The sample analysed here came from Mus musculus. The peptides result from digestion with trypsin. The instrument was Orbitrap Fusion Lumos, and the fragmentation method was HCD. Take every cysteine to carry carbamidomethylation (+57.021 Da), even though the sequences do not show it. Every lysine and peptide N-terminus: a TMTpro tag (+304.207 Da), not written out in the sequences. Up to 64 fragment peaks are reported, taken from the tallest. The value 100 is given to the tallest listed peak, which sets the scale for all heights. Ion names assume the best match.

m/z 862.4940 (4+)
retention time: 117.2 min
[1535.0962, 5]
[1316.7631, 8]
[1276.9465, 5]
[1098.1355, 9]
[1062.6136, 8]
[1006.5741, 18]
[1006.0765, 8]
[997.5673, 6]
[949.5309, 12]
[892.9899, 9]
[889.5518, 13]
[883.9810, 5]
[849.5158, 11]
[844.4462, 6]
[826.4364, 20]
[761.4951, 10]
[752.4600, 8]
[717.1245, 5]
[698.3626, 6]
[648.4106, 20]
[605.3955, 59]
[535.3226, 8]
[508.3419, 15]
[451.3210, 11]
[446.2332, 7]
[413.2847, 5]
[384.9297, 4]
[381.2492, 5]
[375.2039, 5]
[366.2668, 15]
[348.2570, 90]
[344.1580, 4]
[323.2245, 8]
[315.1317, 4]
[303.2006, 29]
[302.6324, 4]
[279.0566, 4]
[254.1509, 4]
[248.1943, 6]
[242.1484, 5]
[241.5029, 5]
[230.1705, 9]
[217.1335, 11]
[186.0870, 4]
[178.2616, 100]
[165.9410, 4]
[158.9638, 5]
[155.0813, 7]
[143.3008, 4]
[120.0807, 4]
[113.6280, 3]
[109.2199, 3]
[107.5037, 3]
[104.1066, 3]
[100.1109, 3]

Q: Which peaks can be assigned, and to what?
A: 120.0807 -> Imm-F, 303.2006 -> y(3)²⁺, 315.1317 -> GGEA internal, 451.3210 -> y(1), 508.3419 -> y(2), 535.3226 -> b(2), 605.3955 -> y(3), 648.4106 -> b(3), 752.4600 -> y(4), 761.4951 -> b(4), 849.5158 -> y(5), 883.9810 -> b(14)-H2O²⁺, 889.5518 -> b(5), 892.9899 -> b(14)²⁺, 949.5309 -> b(15)²⁺, 997.5673 -> b(16)-NH3²⁺, 1006.0765 -> b(16)²⁺, 1006.5741 -> b(16)²⁺ isotope, 1062.6136 -> b(17)²⁺, 1098.1355 -> b(18)²⁺, 1316.7631 -> b(10)

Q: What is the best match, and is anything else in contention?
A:
* MVLLQGGEALPFSHLILATGSTGPFPGK	99%

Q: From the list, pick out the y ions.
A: y1, y2, y3, y4 and y5.

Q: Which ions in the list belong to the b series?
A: b2, b3, b4, b5, b10, b14, b15, b16, b17 and b18.

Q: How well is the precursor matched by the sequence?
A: Computed m/z 862.4896, giving +5.1 ppm error.